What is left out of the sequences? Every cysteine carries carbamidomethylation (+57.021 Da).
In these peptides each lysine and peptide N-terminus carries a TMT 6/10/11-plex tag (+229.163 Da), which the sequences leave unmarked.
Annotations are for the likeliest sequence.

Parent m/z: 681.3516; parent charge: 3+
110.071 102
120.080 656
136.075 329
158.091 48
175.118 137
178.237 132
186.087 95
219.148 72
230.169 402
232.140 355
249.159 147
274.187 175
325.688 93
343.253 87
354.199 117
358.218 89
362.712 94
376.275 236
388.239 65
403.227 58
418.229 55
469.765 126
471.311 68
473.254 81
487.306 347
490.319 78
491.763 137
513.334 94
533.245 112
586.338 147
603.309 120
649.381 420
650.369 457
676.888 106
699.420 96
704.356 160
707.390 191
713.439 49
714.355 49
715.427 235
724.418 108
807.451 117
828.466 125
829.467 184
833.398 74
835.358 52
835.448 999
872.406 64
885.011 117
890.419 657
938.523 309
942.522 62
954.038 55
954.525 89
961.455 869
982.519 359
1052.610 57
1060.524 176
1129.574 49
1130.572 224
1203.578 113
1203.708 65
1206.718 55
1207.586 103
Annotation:
- 175.12: y1
- 274.19: y2
- 403.23: y3
- 603.31: y5
- 704.36: y6
- 833.40: y7
- 890.42: y8
- 961.46: y9
- 1060.52: y10
- 1207.59: y11
- 388.24: b2
- 487.31: b3
- 650.37: b4
- 707.39: b5
- 835.45: b6
- 982.52: b7
- 158.09: y1-NH3
- 872.41: y8-H2O
- 807.45: a6
- 954.53: a7
- 186.09: int. GQ
- 120.08: F immonium
- 136.08: Y immonium
- 230.17: whole tag
Proposed peptide: ASVYGQFVAGETAEEVR
ID confidence: 99%
Modifications: only the fixed ones
Chemical formula: C87[13C]4H141N22[15N]O30
Bond coverage: 14 of 16
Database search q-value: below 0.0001
Organism: Felis catus
Measured neutral mass: 2041.033 Da

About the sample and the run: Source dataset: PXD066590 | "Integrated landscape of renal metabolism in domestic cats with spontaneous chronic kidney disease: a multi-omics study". The sample analysed here came from Felis catus. Conditions of this sample: material: kidney cortex. Protein cleavage by trypsin. Measurements were performed with Orbitrap Fusion Lumos as the instrument.